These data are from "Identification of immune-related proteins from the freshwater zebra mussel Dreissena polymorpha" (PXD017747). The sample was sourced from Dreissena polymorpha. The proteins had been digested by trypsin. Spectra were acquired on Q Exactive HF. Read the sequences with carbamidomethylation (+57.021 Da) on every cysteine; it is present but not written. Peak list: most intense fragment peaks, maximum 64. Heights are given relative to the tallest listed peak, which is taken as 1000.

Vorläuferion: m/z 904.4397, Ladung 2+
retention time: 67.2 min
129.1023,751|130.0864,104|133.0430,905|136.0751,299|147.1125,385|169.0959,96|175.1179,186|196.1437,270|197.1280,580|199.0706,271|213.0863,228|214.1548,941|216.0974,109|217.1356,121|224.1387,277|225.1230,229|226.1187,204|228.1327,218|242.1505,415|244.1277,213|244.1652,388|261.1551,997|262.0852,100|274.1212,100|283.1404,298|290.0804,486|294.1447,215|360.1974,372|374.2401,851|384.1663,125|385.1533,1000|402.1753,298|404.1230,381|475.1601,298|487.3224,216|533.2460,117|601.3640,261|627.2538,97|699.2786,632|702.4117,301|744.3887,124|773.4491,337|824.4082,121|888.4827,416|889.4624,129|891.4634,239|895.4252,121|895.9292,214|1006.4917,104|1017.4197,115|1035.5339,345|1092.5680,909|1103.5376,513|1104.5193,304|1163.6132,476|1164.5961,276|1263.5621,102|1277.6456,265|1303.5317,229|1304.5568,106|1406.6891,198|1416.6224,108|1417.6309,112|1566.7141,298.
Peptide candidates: {"QLCENAGFDATNILNK": "high"}
Formula: C76H122N22O27S
Calculated monoisotopic mass: 1806.8570 Da
Error: +4.3 ppm
Bond coverage: 14 of 15
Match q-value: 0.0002
From protein: TCP-1-eta (DPMN_098691, A0A9D4R5Q7)
Residues: 35-50
Observed mass: 1806.865 Da
Peak labels: 129.1023: y1-H2O; 130.0864: y1-NH3; 133.0430: imm(C(cam)); 147.1125: y1; 214.1548: a2; 216.0974: int(TN); 224.1387: b2-H2O; 225.1230: b2-NH3; 228.1327: int(NI); 242.1505: b2; 244.1277: y2-NH3; 261.1551: y2; 262.0852: int(CE-CO); 274.1212: int(LC); 290.0804: int(CE); 374.2401: y3; 384.1663: b3-H2O; 385.1533: b3-NH3; 402.1753: b3; 404.1230: int(CEN); 475.1601: int(CENA); 487.3224: y4; 601.3640: y5; 627.2538: b5-H2O; 699.2786: b6-NH3; 702.4117: y6; 773.4491: y7; 888.4827: y8; 895.4252: parent-H2O^2+; 895.9292: parent-NH3^2+; 1017.4197: b9-H2O; 1035.5339: y9; 1092.5680: y10; 1163.6132: y11; 1277.6456: y12; 1303.5317: b12-H2O; 1406.6891: y13; 1416.6224: b13-H2O; 1417.6309: b13-H2O M+1; 1566.7141: y14